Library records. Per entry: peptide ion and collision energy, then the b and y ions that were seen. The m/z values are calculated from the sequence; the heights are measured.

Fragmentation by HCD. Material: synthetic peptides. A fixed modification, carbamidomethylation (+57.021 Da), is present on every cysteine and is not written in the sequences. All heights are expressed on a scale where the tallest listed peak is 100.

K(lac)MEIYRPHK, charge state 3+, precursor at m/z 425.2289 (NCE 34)
147.113 51 y1
191.116 49 y3^2
284.172 8 y2
332.164 21 b2
350.698 5 y5^2
381.224 23 y3
407.240 16 y6^2
447.231 5 b6^2
461.206 27 b3
471.761 20 y7^2
495.758 2 b7^2
537.282 28 y8^2
537.326 20 y4
574.291 4 b4
700.389 100 y5
813.473 72 y6
893.455 6 b6
942.516 44 y7
1073.556 1 y8

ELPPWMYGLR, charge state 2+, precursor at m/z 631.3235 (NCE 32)
175.119 6 y1
243.134 7 b2
288.203 2 y2
340.187 1 b3
345.224 4 y3
413.207 2 y6^2
461.734 28 y7^2
508.288 4 y4
510.260 100 y8^2
566.802 1 y9^2
639.328 13 y5
825.408 14 y6
922.460 35 y7
1019.513 22 y8
1087.528 1 b9

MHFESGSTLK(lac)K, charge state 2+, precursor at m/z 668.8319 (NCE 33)
147.113 13 y1
269.107 100 b2
347.229 39 y2
416.175 27 b3
460.313 8 y3
545.218 5 b4
561.361 4 y4
603.312 32 y10^2
632.250 2 b5
648.393 2 y5
705.414 6 y6
776.303 2 b7
792.446 19 y7
877.351 3 b8
921.489 25 y8
990.435 4 b9
1068.557 69 y9
1205.616 3 y10

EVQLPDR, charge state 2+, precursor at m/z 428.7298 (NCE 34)
175.119 58 y1
229.118 5 b2
290.146 6 y2
314.674 1 y5^2
357.177 2 b3
387.199 100 y3
500.283 42 y4
628.341 42 y5
727.410 2 y6

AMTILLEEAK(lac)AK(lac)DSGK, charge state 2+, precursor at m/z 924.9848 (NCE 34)
147.113 20 y1
203.085 43 b2
204.134 18 y2
291.166 45 y3
304.133 84 b3
406.193 60 y4
417.217 35 b4
530.301 18 b5
606.309 79 y5
677.346 100 y6
877.463 59 y7
948.500 57 y8
1077.542 45 y9
1206.585 85 y10
1319.669 79 y11
1432.753 44 y12

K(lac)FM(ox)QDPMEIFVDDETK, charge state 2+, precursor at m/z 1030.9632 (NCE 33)
147.113 57 y1
348.192 58 b2
492.230 38 y4
495.227 35 b3
607.257 47 y5
623.286 21 b4
706.325 38 y6
738.313 22 b5
853.394 50 y7
966.478 66 y8
1095.520 34 y9
1323.614 100 y11
1438.641 27 y12

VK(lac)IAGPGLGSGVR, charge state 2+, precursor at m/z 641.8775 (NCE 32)
175.119 38 y1
274.187 2 y2
300.192 97 b2
371.714 9 y8^2
400.225 2 y9^2
413.276 19 b3
475.262 7 y5
484.313 4 b4
492.285 2 y11^2
541.334 1 b5
588.346 3 y6
592.343 4 y12^2
645.368 3 y7
695.409 2 b7
742.421 39 y8
799.442 71 y9
870.479 76 y10
952.546 1 b10
983.563 100 y11
1009.568 1 b11
1183.679 1 y12

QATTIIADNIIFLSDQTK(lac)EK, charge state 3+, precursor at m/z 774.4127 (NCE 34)
147.113 10 y1
200.103 9 b2
276.155 7 y2
301.151 3 b3
402.198 5 b4
454.222 2 y7^2
476.271 28 y3
515.282 19 b5
577.319 29 y4
628.366 14 b6
699.404 4 b7
705.378 24 y5
814.430 17 b8
820.405 31 y6
907.437 100 y7
928.473 40 b9
1020.521 48 y8
1023.541 22 b18^2
1041.557 20 b10
1154.642 3 b11
1167.589 96 y9
1280.673 35 y10

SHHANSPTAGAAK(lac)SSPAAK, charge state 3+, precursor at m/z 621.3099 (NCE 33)
147.113 11 y1
218.150 13 y2
225.098 22 b2
386.240 61 y4
416.232 11 y8^2
452.207 19 b9^2
473.272 28 y5
480.718 54 b10^2
516.236 21 b11^2
547.237 22 b5
560.304 100 y6
634.269 31 b6
760.420 62 y7
831.457 73 y8
832.370 12 b8
902.494 20 y9
959.516 59 y10
1030.553 16 y11
1031.465 16 b11
1102.502 11 b12

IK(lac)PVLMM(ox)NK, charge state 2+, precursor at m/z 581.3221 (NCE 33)
147.113 6 y1
261.156 5 y2
270.119 1 y4^2
314.207 33 b2
408.191 14 y3
411.260 1 b3
424.722 13 y7^2
451.248 1 b7^2
510.329 1 b4
524.780 8 y8^2
539.232 16 y4
652.316 22 y5
751.384 7 y6
848.437 100 y7
901.489 1 b7
1048.553 1 y8

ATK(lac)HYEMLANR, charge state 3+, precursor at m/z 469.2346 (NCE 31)
145.085 1 y2^2
173.092 24 b2
175.119 33 y1
180.603 2 y3^2
187.108 3 b3^2
237.145 5 y4^2
255.637 3 b4^2
289.162 23 y2
302.665 2 y5^2
360.199 100 y3
373.208 4 b3
401.690 17 b6^2
448.718 1 y7^2
473.283 86 y4
510.267 21 b4
517.248 38 y8^2
604.324 57 y5
617.306 39 y9^2
667.830 18 y10^2
673.330 12 b5
733.366 22 y6
802.373 25 b6
896.429 39 y7
933.413 10 b7
1033.488 11 y8
1046.498 1 b8
1117.535 1 b9

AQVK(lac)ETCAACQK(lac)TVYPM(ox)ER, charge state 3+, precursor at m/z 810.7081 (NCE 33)
175.119 39 y1
200.103 61 b2
274.628 10 y4^2
299.171 21 b3
304.162 4 y2
356.160 4 y5^2
451.197 4 y3
499.287 13 b4
548.250 100 y4
628.330 16 b5
711.313 89 y5
729.378 11 b6
851.373 13 y13^2
889.408 7 b7
911.429 73 y7
1111.545 24 y8
1239.604 12 y9

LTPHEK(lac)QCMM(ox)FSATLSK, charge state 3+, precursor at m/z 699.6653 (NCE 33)
147.113 47 y1
215.139 54 b2
234.145 64 y2
347.229 28 y3
389.708 4 b6^2
448.277 35 y4
450.728 4 y8^2
453.738 12 b7^2
516.249 9 y9^2
519.314 34 y5
578.293 7 b5
606.346 72 y6
753.414 100 y7
778.409 21 b6
900.450 54 y8
906.468 30 b7
975.942 5 b16^2
1031.490 23 y9

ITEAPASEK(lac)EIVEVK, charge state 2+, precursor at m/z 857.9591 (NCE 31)
147.113 39 y1
215.139 59 b2
246.181 22 y2
344.182 42 b3
375.224 16 y3
415.219 35 b4
458.771 1 y7^2
474.292 24 y4
512.271 5 b5
523.292 1 y8^2
583.309 3 b6
587.376 8 y5
602.327 3 y10^2
621.317 1 b11^2
650.853 96 y11^2
686.372 27 y12^2
716.419 10 y6
750.893 1 y13^2
801.417 1 y14^2
916.535 11 y7
999.499 1 b9
1045.578 7 y8
1128.542 2 b10
1132.610 21 y9
1203.647 7 y10
1241.626 2 b11
1300.699 100 y11
1371.737 7 y12
1500.779 11 y13
1601.827 2 y14